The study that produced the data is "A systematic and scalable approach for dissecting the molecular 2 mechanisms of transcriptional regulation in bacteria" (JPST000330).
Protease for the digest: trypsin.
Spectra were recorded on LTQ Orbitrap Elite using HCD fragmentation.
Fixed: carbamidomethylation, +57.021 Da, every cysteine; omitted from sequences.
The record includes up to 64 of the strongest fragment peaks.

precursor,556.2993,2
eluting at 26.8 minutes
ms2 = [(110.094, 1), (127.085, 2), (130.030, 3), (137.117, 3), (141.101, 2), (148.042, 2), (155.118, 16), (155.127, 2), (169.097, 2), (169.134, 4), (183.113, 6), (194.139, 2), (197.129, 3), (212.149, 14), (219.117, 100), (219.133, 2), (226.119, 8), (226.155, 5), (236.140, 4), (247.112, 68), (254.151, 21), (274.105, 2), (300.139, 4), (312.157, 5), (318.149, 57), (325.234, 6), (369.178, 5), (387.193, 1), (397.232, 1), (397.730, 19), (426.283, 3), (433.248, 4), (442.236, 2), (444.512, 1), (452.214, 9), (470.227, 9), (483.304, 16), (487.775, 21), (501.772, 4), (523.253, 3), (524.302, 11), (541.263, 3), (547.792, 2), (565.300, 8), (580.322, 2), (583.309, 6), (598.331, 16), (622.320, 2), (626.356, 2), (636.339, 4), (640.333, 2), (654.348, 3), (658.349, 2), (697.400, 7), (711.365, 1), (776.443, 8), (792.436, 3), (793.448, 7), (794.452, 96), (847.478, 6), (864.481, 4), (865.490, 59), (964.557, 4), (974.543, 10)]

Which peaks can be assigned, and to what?
y1+ = 155.127; y2+ = 212.149; y3+ = 325.234; y4+ = 426.283; y5+ = 483.304; y6+ = 598.331; y7+ = 697.400; y8+ = 794.452; y8++ = 397.730; y9+ = 865.490; y9++ = 433.248; y10+ = 964.557; b2+ = 247.112; b3+ = 318.149; y1-H2O+ = 137.117; y2-H2O+ = 194.139; y6-H2O+ = 580.322; y8-H2O+ = 776.443; y9-H2O+ = 847.478; b2-CH4SO+ = 183.113; b3-CH4SO+ = 254.151; b3-H2O+ = 300.139; b6-CH4SO+ = 565.300; b7-CH4SO+ = 622.320; a2+ = 219.117; parent-CH4SO++ = 524.302; parent-NH3++ = 547.792; internal-AP-CO = 141.101; internal-AP = 169.097; internal-PV-CO = 169.134; internal-PV = 197.129; internal-DGT = 274.105; internal-PVD = 312.157; internal-PVDG = 369.178; internal-DGTI = 387.193; internal-PVDGT = 470.227; internal-PVDGTI = 583.309

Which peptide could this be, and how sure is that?
M[+15.9949]VAPVDGTIGK[+8.0142]
Probability: 99%

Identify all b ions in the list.
b2 and b3.

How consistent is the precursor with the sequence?
The calculated m/z equals 556.2990; accordingly, the error equals +0.5 ppm.